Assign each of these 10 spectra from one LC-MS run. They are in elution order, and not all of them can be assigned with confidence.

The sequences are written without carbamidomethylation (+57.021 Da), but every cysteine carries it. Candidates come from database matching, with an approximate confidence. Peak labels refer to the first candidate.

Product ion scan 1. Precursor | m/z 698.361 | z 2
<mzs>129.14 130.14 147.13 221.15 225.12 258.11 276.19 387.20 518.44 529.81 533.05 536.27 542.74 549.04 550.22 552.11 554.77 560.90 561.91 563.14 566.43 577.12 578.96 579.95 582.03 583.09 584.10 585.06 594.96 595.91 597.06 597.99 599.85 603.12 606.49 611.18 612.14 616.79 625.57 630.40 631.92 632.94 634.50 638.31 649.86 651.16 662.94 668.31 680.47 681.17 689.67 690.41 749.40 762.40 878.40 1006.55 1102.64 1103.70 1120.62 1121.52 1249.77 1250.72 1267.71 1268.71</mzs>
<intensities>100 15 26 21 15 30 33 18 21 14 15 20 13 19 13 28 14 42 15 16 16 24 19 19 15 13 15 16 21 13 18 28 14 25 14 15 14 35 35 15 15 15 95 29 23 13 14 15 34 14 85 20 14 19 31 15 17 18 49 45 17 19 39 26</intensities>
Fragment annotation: none made
Top hit: unidentified

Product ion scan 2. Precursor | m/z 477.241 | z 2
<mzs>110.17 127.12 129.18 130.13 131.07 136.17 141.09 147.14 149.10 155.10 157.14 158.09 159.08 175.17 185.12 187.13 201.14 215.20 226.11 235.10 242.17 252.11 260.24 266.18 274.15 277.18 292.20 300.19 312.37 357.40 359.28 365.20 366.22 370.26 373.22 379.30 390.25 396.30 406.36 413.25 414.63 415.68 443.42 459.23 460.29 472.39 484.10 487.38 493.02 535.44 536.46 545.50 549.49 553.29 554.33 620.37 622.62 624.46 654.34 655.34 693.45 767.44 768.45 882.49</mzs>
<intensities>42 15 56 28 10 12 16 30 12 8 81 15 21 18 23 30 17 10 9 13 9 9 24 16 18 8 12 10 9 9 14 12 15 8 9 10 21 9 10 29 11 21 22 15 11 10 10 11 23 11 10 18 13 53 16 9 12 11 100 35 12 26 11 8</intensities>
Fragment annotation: 175.17 (y1); 390.25 (y3); 553.29 (y4); 277.18 (y4++); 654.34 (y5); 767.44 (y6); 882.49 (y7); 187.13 (b2); 300.19 (b3); 157.14 (y1-H2O); 159.08 (a2); 373.22 (y3-NH3 or a4); 136.17 (Imm-Y); 554.33 (y4 isotope); 655.34 (y5 isotope); 768.45 (y6 isotope)
Top hit: ADITYNTR
Probability: 0.95
Not ruled out: none close
Theoretical neutral mass: 952.4614 Da; Explained intensity: 38%; Order not fixed by the main ion series: N6-T7

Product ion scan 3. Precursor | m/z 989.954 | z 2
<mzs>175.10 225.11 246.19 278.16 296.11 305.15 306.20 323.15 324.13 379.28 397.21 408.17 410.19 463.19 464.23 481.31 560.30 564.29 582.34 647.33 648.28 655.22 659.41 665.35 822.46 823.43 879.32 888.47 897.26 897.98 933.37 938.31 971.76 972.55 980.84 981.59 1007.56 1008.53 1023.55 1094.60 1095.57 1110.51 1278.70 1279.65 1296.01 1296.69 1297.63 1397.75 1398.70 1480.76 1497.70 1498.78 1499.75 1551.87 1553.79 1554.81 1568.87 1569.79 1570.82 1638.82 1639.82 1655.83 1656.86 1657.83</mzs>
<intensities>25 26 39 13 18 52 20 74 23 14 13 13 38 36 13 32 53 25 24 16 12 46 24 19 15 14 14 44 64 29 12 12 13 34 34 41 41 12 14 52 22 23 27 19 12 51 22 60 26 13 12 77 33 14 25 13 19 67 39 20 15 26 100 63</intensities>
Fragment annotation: none made
Top hit: no reliable match

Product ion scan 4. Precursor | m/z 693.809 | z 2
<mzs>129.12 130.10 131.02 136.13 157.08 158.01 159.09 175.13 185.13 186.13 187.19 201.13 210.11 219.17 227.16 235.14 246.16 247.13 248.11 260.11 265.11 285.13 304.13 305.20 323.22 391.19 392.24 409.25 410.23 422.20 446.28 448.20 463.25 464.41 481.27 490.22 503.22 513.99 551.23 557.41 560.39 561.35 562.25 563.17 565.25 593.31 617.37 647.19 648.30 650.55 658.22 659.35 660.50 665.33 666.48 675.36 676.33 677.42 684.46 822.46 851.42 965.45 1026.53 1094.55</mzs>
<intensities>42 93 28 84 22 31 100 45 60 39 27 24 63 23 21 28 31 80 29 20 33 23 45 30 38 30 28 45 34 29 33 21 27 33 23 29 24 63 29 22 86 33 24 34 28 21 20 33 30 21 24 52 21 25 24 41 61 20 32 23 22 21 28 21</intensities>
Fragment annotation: none made
Top hit: no reliable match

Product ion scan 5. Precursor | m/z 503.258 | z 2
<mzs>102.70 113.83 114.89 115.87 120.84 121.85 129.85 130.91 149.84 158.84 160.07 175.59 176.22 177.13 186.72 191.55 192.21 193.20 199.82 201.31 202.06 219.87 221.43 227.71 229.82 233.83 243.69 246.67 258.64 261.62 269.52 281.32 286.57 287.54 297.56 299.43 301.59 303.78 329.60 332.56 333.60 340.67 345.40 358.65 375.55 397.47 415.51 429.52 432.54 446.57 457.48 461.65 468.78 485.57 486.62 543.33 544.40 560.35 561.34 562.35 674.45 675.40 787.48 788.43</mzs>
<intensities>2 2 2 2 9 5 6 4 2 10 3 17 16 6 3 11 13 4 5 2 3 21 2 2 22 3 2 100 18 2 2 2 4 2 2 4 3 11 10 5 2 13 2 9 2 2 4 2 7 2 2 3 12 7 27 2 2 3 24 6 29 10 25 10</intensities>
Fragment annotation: none made
Top hit: no peptide assigned

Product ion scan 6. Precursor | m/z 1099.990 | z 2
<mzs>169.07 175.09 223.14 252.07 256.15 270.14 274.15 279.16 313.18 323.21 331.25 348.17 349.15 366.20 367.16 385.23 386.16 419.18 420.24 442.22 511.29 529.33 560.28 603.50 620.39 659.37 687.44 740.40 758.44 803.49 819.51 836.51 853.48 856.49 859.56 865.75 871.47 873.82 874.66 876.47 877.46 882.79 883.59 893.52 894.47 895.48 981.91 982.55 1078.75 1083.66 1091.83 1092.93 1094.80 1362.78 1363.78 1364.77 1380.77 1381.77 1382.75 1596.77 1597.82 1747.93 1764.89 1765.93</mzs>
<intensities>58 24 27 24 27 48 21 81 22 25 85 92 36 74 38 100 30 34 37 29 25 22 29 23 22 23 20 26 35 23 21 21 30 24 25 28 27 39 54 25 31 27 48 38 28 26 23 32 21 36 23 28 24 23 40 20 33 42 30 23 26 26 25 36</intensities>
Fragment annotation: none made
Top hit: none found

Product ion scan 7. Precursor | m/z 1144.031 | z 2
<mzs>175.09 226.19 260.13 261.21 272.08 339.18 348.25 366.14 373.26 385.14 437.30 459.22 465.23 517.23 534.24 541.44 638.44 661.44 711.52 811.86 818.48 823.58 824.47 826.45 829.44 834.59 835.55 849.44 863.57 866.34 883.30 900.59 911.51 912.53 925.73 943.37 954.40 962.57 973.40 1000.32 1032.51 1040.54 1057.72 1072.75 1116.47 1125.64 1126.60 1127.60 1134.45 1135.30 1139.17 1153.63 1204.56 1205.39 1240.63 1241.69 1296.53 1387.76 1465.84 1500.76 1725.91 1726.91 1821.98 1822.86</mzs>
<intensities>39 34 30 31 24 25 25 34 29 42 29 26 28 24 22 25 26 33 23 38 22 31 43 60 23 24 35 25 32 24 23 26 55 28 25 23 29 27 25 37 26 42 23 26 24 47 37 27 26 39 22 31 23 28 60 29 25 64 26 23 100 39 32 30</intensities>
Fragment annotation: 175.09 (y1); 661.44 (y5); 824.47 (y6); 911.51 (y7); 1040.54 (y8); 1153.63 (y9); 1240.63 (y10); 1387.76 (y11); 1500.76 (y12); 1725.91 (y14); 863.57 (y14++); 900.59 (b9); 1134.45 (b11); 883.30 (b9-NH3); 1116.47 (b11-H2O); 534.24 (a6); 1135.30 (precursor-H2O++); 912.53 (y7 isotope); 1241.69 (y10 isotope); 1726.91 (y14 isotope)
Top hit: DGTNSSPQLFSIESYETQQR
Probability: 0.99
Not ruled out: none close
Theoretical neutral mass: 2286.0400 Da; Explained intensity: 38%; Order not fixed by the main ion series: D1-S6, P7-Q8, E16-Q19

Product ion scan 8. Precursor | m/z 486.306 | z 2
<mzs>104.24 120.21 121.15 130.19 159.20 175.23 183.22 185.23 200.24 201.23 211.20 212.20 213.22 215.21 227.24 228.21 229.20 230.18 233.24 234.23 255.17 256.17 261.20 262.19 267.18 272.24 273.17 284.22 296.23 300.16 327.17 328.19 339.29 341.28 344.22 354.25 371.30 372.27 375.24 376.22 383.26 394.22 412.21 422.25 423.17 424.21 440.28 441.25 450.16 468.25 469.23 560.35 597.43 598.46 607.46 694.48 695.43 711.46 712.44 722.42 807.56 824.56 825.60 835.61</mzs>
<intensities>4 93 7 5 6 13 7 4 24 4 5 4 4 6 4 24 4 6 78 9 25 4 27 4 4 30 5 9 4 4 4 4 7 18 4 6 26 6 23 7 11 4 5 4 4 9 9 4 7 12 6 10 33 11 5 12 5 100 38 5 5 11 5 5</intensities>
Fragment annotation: 175.23 (y1); 272.24 (y2); 371.30 (y3); 597.43 (y5); 711.46 (y6); 824.56 (y7); 261.20 (b2); 375.24 (b3); 255.17 (y2-NH3); 354.25 (y3-NH3); 694.48 (y6-NH3); 807.56 (y7-NH3); 233.24 (a2); 372.27 (y3 isotope); 376.22 (b3 isotope); 598.46 (y5 isotope); 695.43 (y6-NH3 isotope); 712.44 (y6 isotope); 825.60 (y7 isotope)
Top hit: FLNIIVPR
Probability: 0.90
Not ruled out: none close
Theoretical neutral mass: 970.5964 Da; Explained intensity: 54%; Order not fixed by the main ion series: none

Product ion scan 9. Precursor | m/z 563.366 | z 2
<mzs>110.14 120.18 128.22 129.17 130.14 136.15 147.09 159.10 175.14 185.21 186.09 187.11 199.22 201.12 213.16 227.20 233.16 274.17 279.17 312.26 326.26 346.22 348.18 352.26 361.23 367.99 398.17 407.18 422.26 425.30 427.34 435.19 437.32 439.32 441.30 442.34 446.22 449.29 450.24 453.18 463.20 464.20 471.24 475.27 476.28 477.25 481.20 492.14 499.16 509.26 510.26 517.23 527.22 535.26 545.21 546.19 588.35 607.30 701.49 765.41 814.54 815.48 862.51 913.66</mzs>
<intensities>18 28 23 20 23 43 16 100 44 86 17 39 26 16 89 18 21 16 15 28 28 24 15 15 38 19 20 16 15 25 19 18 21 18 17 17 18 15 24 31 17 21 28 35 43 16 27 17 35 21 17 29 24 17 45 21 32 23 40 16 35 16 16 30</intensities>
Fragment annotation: 147.09 (y1); 346.22 (y3); 475.27 (y4); 588.35 (y5); 701.49 (y6); 814.54 (y7); 913.66 (y8); 213.16 (b2); 312.26 (b3); 425.30 (b4); 130.14 (y1-NH3); 185.21 (a2); 815.48 (y7 isotope)
Top hit: VLVLLIEAQK
Probability: 0.98
Not ruled out: none close
Theoretical neutral mass: 1124.7169 Da; Explained intensity: 28%; Order not fixed by the main ion series: V1-L2, A8-Q9

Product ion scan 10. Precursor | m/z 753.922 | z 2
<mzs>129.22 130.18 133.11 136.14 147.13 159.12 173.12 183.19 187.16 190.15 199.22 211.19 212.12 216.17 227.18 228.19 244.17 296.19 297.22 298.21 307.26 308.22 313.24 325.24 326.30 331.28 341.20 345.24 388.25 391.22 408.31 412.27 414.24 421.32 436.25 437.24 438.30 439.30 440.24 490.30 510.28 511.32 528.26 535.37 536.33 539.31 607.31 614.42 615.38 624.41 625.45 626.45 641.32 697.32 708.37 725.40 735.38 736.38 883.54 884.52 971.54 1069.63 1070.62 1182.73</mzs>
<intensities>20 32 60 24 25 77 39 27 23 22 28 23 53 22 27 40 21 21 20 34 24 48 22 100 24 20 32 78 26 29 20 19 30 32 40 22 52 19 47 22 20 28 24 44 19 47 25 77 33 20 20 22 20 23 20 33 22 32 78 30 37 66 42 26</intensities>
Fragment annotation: 147.13 (y1); 345.24 (y3); 883.54 (y8); 1069.63 (y9); 535.37 (y9++); 1182.73 (y10); 212.12 (b2); 325.24 (b3); 438.30 (b4); 624.41 (b5); 129.22 (y1-H2O); 307.26 (b3-H2O); 308.22 (b3-NH3); 421.32 (b4-NH3); 607.31 (b5-NH3); 159.12 (Imm-W); 439.30 (b4 isotope); 884.52 (y8 isotope); 1070.62 (y9 isotope)
Top hit: NPLLWPENVVPTK
Probability: 0.95
Not ruled out: none close
Theoretical neutral mass: 1505.8242 Da; Explained intensity: 40%; Order not fixed by the main ion series: N1-P2, P6-V10, P11-T12

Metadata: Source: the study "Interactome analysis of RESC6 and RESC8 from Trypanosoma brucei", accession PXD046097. Source species: Trypanosoma brucei. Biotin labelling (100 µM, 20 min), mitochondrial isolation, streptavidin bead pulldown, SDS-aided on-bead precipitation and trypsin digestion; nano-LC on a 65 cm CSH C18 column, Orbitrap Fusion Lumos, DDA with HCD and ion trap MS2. Conditions of this sample: strain: procyclic form 29-13; material: mitochondrial extract; extract: streptavidin pulldown of biotinylated proteins; genotype: RESC6-TurboID, RESC14 RNAi. Peptides were generated by digestion with trypsin. Setup: Orbitrap Fusion Lumos, HCD. Fragment m/z values are accurate only to about 0.5.